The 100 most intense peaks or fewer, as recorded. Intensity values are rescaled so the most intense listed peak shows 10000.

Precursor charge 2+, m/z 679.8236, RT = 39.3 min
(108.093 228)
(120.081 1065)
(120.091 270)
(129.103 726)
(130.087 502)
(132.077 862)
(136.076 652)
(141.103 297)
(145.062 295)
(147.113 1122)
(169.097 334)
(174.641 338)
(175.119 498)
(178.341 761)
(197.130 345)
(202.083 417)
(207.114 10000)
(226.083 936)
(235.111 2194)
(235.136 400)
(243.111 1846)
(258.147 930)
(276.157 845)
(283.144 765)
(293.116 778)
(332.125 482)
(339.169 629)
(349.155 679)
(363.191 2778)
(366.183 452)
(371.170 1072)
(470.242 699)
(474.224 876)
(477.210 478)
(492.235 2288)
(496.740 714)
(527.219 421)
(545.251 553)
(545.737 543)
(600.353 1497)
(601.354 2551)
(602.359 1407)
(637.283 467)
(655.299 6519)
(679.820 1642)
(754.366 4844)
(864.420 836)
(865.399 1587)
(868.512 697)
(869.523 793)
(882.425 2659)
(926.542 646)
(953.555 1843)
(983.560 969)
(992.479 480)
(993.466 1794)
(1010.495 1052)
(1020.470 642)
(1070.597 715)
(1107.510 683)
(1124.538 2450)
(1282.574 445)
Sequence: SFNQQVYESQ(+0.98)K (99%)
Elemental formula: C59H87N15O22 | Theoretical neutral mass: 1357.6150 Da | Error: +13.0 ppm | Explained intensity: 72% | Cleavages seen: 9 of 10
Identified fragments:
ion	m/z
Imm-F	120.081
y1-H2O	129.103
y1-NH3	130.087
Imm-Y	136.076
y1	147.113
a2	207.114
b2	235.111
NQ internal	243.111
y2-H2O	258.147
y2	276.157
YE internal	293.116
b3-NH3	332.125
b3	349.155
y3	363.191
NQQ internal	371.170
NQQV internal	470.242
y4-H2O	474.224
b4	477.210
y4	492.235
y8-H2O(2+)	496.740
y5-H2O	637.283
y5	655.299
precursor(2+)	679.820
y6	754.366
y7-H2O	864.420
y7-NH3	865.399
y7	882.425
y8-H2O	992.479
y8-NH3	993.466
y8	1010.495
y9-NH3	1107.510
y9	1124.538

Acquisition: Digestion was done with trypsin. Instrument: Orbitrap Fusion Lumos; fragmentation: HCD.